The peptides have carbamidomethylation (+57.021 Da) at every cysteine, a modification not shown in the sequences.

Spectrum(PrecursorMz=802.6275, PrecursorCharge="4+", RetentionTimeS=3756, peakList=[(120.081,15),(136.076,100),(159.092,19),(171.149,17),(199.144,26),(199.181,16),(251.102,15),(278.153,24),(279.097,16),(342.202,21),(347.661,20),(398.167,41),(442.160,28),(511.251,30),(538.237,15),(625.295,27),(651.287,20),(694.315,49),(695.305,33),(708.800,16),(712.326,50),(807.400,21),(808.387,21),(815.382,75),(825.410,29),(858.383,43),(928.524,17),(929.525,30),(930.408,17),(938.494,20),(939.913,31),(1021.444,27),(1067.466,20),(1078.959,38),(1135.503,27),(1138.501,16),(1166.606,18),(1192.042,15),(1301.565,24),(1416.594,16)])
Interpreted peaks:
278.15	y2 +MK
815.38	y6
930.41	y7 +D
1067.47	y8 +H
1138.50	y9 +A
1301.57	y10 +Y
651.29	y10^2+
1416.59	y11 +D
708.80	y11^2+
858.38	y13^2+ +LW
939.91	y14^2+ +Y
1021.44	y15^2+ +Y
1078.96	y16^2+ +D
1135.50	y17^2+ +L
1192.04	y18^2+ +L
398.17	b4
511.25	b5 +I
625.30	b6 +N
712.33	b7 +S
825.41	b8 +I
938.49	b9 +L
1166.61	b11 +LD
694.32	b7-H2O
695.31	b7-NH3
807.40	b8-H2O
808.39	b8-NH3
251.10	int. DY-CO
279.10	int. DY
342.20	int. LLD
442.16	int. DYY
538.24	int. DHRE
136.08	immonium Y
159.09	immonium W
Ranking: {"PNGEINSILLDYYLWDYAHDHREDMK": "99%"}
Modified residues: none | Elemental formula: C144H207N37O45S | Matched intensity: 87% | Backbone bonds with an ion: 17 of 25 | Source protein: Queuosine 5'-phosphate N-glycosylase/hydrolase (QNG1, Q5T6V5) | Residues: 304-329 | Organism: Homo sapiens | Residues the ladder does not order: P1-E4, L14-W15, H21-D24, M25-K26

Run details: Sample from Homo sapiens. Sample details: strain: HEK293; material: cells; extract: total proteome; method: SILAC labelling; fraction: 04. Proteolysis was carried out with trypsin. Fragmentation technique: HCD.